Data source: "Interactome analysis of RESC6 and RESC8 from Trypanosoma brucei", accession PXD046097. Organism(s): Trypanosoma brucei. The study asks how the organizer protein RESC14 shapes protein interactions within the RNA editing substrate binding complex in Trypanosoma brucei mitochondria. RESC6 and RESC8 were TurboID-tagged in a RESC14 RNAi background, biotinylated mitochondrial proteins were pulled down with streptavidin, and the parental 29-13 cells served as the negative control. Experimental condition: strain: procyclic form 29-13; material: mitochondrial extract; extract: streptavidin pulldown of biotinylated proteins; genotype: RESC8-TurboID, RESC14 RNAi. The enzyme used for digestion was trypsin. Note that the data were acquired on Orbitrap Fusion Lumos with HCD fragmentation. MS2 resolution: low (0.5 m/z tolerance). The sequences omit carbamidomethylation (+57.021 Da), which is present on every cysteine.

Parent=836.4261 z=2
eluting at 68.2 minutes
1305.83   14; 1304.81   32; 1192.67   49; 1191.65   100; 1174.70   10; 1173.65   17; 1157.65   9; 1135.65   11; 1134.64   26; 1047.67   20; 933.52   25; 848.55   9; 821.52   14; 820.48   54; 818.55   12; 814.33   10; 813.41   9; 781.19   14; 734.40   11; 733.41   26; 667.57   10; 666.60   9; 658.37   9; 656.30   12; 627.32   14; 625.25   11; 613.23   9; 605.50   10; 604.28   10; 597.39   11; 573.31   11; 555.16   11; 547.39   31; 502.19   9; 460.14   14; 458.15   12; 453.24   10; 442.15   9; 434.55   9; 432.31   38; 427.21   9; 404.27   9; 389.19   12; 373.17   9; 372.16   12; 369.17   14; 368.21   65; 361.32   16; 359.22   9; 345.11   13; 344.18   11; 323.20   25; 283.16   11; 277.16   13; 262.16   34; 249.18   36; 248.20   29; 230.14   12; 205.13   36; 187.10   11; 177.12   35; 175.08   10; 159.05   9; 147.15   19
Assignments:
147.15 → y1
248.20 → y2
361.32 → y3
432.31 → y4
547.39 → y5
733.41 → y6
820.48 → y7
933.52 → y8
1047.67 → y9
1134.64 → y10
1191.65 → y11
1304.81 → y12
205.13 → b2
368.21 → b3
625.25 → b6
1173.65 → y11-H2O
187.10 → b2-H2O
177.12 → a2
453.24 → a4
597.39 → a6
159.05 → W immonium
369.17 → b3 iso1
734.40 → y6 iso1
821.52 → y7 iso1
1135.65 → y10 iso1
1174.70 → y11-H2O iso1
1192.67 → y11 iso1
1305.83 → y12 iso1
Leading candidate: GFYLGSNLSWDALTK
Chance of being right: 99%
Mods: none
Elemental formula: C78H114N18O23
Error: +4.3 ppm
Explained intensity: 62%
Bonds covered: 13 of 14
From protein: Archaic translocase outer mitochondrial membrane 40 (Tb09.211.1240, Q38E31)
Residues: 209-223
Residues the ladder does not order: G1-F2